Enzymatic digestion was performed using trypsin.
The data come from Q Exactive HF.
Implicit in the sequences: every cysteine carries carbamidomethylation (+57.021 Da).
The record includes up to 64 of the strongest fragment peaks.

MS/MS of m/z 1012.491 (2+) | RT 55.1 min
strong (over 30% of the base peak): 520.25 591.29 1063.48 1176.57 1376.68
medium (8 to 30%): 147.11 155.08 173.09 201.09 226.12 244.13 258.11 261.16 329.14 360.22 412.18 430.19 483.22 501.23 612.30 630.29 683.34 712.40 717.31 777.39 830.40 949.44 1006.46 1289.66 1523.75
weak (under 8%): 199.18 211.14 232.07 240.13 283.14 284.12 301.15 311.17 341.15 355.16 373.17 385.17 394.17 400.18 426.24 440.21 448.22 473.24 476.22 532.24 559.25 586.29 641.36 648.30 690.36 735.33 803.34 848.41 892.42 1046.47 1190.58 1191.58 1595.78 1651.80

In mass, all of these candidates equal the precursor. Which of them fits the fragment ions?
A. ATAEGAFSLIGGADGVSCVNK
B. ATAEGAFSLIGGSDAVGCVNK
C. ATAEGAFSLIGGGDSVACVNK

C
Looking at matched b and y ions, we get 21 for A, 21 for B and 25 for C.

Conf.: 0.99
Assigned peaks: 147.11 is y1; 155.08 is b2-18; 173.09 is b2; 201.09 is int(AE); 226.12 is b3-18; 232.07 is int(AC); 244.13 is b3; 258.11 is int(AEG); 261.16 is y2; 329.14 is int(AEGA); 355.16 is b4-18; 360.22 is y3; 373.17 is b4; 412.18 is b5-18; 430.19 is b5; 473.24 is a6; 483.22 is b6-18; 501.23 is b6; 520.25 is y4; 532.24 is y11^2+; 591.29 is y5; 630.29 is b7-18; 648.30 is b7; 690.36 is y6; 717.31 is b8-18; 735.33 is b8; 777.39 is y7; 830.40 is b9-18; 848.41 is b9; 892.42 is y8; 949.44 is y9; 1006.46 is y10; 1063.48 is y11; 1176.57 is y12; 1289.66 is y13; 1376.68 is y14; 1523.75 is y15; 1651.80 is y17